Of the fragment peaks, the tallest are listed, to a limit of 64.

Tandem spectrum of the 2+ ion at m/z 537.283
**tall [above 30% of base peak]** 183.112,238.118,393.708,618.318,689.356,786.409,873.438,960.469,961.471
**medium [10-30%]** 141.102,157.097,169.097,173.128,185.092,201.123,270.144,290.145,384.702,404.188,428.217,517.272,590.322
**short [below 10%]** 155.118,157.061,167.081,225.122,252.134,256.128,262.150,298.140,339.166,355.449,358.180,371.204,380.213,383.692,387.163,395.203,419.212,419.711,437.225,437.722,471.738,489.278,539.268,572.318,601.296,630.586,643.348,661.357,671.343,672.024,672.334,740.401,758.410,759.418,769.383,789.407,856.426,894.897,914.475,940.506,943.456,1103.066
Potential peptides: no reliable match
Neutral mass: 1072.551 Da

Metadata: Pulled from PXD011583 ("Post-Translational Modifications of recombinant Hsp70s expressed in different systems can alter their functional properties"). Acquisition instrument: Q Exactive.